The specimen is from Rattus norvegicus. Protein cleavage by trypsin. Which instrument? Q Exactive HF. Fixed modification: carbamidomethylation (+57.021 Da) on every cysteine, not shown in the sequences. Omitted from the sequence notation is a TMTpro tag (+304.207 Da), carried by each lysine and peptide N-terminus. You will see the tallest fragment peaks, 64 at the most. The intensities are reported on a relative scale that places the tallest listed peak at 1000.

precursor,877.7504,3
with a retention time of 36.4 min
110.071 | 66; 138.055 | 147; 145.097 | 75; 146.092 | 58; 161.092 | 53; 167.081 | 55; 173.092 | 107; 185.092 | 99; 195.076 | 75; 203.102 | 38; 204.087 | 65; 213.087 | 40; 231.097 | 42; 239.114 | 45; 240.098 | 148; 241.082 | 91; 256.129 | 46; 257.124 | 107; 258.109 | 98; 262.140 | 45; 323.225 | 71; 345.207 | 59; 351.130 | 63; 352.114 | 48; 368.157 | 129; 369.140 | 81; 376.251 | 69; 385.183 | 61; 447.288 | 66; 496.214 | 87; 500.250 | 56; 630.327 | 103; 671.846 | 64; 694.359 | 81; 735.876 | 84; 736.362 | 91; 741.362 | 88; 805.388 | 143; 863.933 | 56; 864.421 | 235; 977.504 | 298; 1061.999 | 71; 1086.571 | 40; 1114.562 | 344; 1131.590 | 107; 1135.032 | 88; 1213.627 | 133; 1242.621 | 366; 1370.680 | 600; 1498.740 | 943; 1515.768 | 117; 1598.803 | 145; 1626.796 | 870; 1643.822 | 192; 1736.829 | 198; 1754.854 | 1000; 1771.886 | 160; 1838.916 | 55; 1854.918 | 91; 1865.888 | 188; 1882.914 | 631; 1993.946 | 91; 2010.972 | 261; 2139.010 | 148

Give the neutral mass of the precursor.
2630.229 Da, from (m/z − 1.00728) × 3.

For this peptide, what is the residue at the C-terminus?
Alanine (A).

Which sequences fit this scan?
AACEQLHQQQQQQQEETTAA
Match confidence: 99%

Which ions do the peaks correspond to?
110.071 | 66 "H immonium"; 138.055 | 147 "unassigned"; 145.097 | 75 "internal TA-CO"; 146.092 | 58 "unassigned"; 161.092 | 53 "y2"; 167.081 | 55 "unassigned"; 173.092 | 107 "internal TA"; 185.092 | 99 "internal TT-H2O"; 195.076 | 75 "unassigned"; 203.102 | 38 "internal TT"; 204.087 | 65 "unassigned"; 213.087 | 40 "internal ET-H2O"; 231.097 | 42 "internal ET"; 239.114 | 45 "unassigned"; 240.098 | 148 "internal EQ-H2O"; 241.082 | 91 "unassigned"; 256.129 | 46 "unassigned"; 257.124 | 107 "internal QQ"; 258.109 | 98 "internal EQ"; 262.140 | 45 "y3"; 323.225 | 71 "unassigned"; 345.207 | 59 "unassigned"; 351.130 | 63 "unassigned"; 352.114 | 48 "unassigned"; 368.157 | 129 "unassigned"; 369.140 | 81 "unassigned"; 376.251 | 69 "b1"; 385.183 | 61 "internal QQQ"; 447.288 | 66 "b2"; 496.214 | 87 "unassigned"; 500.250 | 56 "unassigned"; 630.327 | 103 "unassigned"; 671.846 | 64 "unassigned"; 694.359 | 81 "unassigned"; 735.876 | 84 "unassigned"; 736.362 | 91 "b4"; 741.362 | 88 "b10-NH3++"; 805.388 | 143 "b11-NH3++"; 863.933 | 56 "unassigned"; 864.421 | 235 "b5"; 977.504 | 298 "b6"; 1061.999 | 71 "b15-NH3++"; 1086.571 | 40 "a7"; 1114.562 | 344 "b7"; 1131.590 | 107 "unassigned"; 1135.032 | 88 "b16++"; 1213.627 | 133 "unassigned"; 1242.621 | 366 "b8"; 1370.680 | 600 "b9"; 1498.740 | 943 "b10"; 1515.768 | 117 "unassigned"; 1598.803 | 145 "a11"; 1626.796 | 870 "b11"; 1643.822 | 192 "unassigned"; 1736.829 | 198 "unassigned"; 1754.854 | 1000 "b12"; 1771.886 | 160 "unassigned"; 1838.916 | 55 "unassigned"; 1854.918 | 91 "a13"; 1865.888 | 188 "b13-NH3"; 1882.914 | 631 "b13"; 1993.946 | 91 "b14-NH3"; 2010.972 | 261 "b14"; 2139.010 | 148 "unassigned"

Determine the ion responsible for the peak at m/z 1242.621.
For m/z 1242.621, the assignment is b8: the first 8 residues (AACEQLHQ), charge 1+.

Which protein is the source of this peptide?
RCG49429 (rCG_49429, A6J305), residues 187 to 206; it is shared, with other genes numbering 1.